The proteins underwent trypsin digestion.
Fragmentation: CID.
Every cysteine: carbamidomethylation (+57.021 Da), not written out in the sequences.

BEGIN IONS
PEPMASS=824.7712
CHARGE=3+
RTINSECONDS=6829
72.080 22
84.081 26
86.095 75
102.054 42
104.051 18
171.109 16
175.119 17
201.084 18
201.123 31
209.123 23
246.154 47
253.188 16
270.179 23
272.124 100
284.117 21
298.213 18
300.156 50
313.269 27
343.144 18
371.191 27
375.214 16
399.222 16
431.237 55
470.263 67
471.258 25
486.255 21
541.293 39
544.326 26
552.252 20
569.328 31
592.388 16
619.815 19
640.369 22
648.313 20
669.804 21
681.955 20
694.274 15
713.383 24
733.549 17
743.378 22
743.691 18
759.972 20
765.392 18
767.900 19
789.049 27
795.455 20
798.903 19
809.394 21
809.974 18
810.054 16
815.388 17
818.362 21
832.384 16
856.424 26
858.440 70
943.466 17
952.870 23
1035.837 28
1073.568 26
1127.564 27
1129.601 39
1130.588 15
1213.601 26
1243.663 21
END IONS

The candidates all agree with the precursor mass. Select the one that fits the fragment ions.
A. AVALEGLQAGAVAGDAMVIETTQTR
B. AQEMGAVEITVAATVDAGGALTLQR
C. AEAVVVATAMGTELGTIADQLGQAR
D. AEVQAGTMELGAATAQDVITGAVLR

C. b and y ions that find a matching peak: 2 for A, 1 for B, 13 for C and 3 for D.

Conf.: high, 90%
Annotated peaks: immonium V 72.08, immonium L/I 86.10, immonium E 102.05, immonium M 104.05, y1 175.12, b2 201.08, y2 246.15, internal AVV 270.18, b3 272.12, internal VVV 298.21, internal EAV 300.16, b4 371.19, internal EAVV 399.22, y4 431.24, b5 470.26, y5 544.33, b6 569.33, b7 640.37, y15²⁺ 765.39, y8 858.44, y19-H2O²⁺ 943.47, y11 1129.60